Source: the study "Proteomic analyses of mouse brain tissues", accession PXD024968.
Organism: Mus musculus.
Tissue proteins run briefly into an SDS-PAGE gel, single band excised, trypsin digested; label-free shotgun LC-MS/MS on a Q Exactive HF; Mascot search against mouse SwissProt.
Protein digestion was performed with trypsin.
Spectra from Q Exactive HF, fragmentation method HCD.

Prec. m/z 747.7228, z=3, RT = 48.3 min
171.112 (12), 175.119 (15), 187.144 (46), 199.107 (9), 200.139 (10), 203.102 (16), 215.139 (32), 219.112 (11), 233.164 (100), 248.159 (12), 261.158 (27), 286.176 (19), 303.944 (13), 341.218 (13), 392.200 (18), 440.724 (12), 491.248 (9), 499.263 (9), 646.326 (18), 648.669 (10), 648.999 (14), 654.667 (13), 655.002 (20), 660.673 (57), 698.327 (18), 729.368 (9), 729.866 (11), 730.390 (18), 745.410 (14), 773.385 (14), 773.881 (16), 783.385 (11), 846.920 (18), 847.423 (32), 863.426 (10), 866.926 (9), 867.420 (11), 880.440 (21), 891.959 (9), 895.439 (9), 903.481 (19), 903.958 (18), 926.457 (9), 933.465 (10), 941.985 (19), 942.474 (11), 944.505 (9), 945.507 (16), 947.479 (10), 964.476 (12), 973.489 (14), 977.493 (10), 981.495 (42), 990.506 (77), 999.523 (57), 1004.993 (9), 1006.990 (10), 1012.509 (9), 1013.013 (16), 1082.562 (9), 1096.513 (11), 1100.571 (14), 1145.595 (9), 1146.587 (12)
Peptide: FLPTGYRLPVDTPHFNHTK as its M+1 isotope
Chance of being right: 90%
Alternative assignments: -
Molecular formula: C105H154N28O27 | Theoretical neutral mass: 2239.1538 Da | Share of listed intensity explained: 40% | Protein: Nebulin (Neb, A0A571BF58) | Protein positions: 5680-5698 | Taxon: Mus musculus | Precursor neutral mass: 2240.147 Da (M+1 peak) | Order not shown by the fragments: F1-L2, T4-V10, N16-H17, T18-K19
Annotated peaks: y(2) = 248.159; y(4) = 499.263; y(5) = 646.326; y(6) = 783.385; y(6)++ = 392.200; y(7) = 880.440; y(7)++ = 440.724; y(8) = 981.495; y(8)++ = 491.248; y(9) = 1096.513; y(16)++ = 941.985; y(17)++ = 990.506; y(17)+++ = 660.673; b(2) = 261.158; y(7)-NH3 = 863.426; y(8)-NH3 = 964.476; y(16)-NH3++ = 933.465; a(2) = 233.164